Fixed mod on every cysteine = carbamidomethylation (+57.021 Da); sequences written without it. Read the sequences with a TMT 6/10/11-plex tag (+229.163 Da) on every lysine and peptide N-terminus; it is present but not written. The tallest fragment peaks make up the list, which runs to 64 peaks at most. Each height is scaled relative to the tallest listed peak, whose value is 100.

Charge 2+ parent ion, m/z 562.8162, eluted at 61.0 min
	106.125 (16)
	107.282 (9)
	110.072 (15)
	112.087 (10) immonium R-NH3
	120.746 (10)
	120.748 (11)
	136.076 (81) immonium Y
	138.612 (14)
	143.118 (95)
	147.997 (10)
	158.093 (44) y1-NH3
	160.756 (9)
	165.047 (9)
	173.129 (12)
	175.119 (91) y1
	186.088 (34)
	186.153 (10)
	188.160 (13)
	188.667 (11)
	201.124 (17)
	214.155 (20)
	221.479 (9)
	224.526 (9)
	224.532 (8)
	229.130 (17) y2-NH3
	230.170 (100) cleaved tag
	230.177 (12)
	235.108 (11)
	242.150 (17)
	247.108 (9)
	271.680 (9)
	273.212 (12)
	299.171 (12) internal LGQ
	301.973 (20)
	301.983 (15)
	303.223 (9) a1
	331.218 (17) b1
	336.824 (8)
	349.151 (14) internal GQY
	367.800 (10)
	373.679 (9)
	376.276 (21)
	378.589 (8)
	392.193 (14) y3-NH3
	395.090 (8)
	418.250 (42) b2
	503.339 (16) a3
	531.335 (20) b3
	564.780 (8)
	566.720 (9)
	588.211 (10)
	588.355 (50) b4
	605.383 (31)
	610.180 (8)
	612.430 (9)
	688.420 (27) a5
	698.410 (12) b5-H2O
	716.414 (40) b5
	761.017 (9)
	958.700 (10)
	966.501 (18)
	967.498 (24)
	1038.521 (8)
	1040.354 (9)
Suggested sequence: TSLGQYAR, 98%
Chemical formula: C46[13C]4H82N13[15N]O15
Explained intensity: 48%
Backbone bonds with an ion: 6 of 7
Protein match: Apolipophorins (apolpp, Q9V496)
Protein positions: 1731-1738
Protein's organism: Drosophila melanogaster

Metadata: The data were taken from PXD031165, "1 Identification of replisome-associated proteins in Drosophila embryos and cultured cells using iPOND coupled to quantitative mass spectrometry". Derived from Drosophila melanogaster. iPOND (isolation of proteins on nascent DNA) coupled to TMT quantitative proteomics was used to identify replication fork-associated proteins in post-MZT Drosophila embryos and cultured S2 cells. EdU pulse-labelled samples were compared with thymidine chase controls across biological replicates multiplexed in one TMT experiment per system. Proteolysis: trypsin. The fragments were produced by HCD.